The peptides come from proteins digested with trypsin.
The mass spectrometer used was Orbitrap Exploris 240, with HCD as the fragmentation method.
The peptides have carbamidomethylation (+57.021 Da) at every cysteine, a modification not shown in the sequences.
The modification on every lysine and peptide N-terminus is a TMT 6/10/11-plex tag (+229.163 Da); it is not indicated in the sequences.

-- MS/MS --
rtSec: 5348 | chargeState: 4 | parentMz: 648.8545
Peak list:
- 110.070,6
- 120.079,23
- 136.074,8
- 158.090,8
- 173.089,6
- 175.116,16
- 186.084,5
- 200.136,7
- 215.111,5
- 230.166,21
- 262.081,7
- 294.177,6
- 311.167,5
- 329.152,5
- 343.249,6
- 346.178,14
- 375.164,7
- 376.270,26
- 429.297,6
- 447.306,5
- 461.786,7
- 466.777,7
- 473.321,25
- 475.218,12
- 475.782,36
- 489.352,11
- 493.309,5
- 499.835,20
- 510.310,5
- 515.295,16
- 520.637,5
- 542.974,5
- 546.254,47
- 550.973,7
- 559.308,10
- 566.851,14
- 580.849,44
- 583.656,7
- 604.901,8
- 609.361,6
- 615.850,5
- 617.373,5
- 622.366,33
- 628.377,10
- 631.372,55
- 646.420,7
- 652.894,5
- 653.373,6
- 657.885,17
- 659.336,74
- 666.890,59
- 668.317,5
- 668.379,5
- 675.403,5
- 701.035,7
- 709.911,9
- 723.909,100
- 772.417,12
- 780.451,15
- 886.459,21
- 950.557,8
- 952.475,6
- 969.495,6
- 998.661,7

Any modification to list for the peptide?
Yes. Mods: oxidation on M11.

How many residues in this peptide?
Residues: 19.

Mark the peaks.
175.116 [y_1], 346.178 [y_3], 475.218 [y_4], 546.254 [y_5], 659.336 [y_6], 772.417 [y_7], 886.459 [y_8], 950.557 [b_4], 475.782 [b_4 2+], 580.849 [b_6 2+], 631.372 [b_7 2+], 666.890 [b_8 2+], 723.909 [b_9 2+], 780.451 [b_10 2+], 158.090 [y_1-NH3], 215.111 [y_2-NH3], 329.152 [y_3-NH3], 969.495 [y_9-CH4SO], 466.777 [b_4-H2O 2+], 622.366 [b_7-H2O 2+], 657.885 [b_8-H2O 2+], 173.089 [int TA], 186.084 [int AN], 262.081 [int M(ox)N], 375.164 [int NLM(ox)], 120.079 [imm F], 230.166 [whole tag]

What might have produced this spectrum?
EKFSPLTANLM(ox)NLLAENGR
Est. probability: 99%

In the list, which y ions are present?
y1, y3, y4, y5, y6, y7 and y8.

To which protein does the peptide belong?
ATP synthase peripheral stalk subunit OSCP, mitochondrial (Atp5po, Q9DB20), residues 99 to 117.

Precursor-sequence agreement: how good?
Against the calculated m/z of 648.8610, the error is -9.9 ppm.

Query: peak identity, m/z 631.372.
m/z 631.372 is due to b_7 2+, that is, the first 7 residues (EKFSPLT), charge 2+.